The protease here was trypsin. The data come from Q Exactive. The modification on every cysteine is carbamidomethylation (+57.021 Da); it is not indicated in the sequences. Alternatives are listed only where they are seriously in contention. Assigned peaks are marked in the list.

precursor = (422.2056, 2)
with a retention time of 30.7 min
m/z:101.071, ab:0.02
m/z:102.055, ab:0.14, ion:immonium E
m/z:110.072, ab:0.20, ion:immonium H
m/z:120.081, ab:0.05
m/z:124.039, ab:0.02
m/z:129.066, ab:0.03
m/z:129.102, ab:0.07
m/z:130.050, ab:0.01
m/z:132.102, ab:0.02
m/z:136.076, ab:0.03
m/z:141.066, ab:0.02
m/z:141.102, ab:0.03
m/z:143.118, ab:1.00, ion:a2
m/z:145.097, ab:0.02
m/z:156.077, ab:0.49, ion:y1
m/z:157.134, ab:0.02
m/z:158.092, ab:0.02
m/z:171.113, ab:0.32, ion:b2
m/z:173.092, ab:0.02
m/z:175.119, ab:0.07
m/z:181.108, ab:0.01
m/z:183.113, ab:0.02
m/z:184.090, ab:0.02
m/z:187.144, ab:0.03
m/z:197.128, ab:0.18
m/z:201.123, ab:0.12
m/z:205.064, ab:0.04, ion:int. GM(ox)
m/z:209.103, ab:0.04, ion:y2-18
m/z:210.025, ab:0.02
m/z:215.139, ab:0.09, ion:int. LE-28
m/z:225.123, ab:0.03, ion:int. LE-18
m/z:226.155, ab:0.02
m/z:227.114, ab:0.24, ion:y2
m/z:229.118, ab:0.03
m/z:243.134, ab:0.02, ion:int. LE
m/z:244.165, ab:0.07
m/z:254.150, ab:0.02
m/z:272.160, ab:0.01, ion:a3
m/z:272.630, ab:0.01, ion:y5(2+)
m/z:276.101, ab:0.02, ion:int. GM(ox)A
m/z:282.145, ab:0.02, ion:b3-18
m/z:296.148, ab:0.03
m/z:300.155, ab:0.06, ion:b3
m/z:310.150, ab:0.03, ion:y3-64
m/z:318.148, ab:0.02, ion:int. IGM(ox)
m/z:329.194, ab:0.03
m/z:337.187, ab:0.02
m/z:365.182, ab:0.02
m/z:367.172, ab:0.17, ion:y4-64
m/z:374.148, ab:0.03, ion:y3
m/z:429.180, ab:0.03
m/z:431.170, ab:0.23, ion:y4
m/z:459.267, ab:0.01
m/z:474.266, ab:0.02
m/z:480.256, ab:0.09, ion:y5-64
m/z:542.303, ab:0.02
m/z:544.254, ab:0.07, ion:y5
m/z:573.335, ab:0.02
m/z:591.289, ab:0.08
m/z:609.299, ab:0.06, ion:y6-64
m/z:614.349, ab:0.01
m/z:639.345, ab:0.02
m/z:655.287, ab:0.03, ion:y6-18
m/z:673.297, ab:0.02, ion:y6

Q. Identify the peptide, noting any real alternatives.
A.
  GLEIGM(ox)AH	99%

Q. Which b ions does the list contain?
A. b2 and b3.

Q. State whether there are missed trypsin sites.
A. Zero missed sites.

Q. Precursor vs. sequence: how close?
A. Calculation gives m/z 422.2051, hence an error of +1.2 ppm.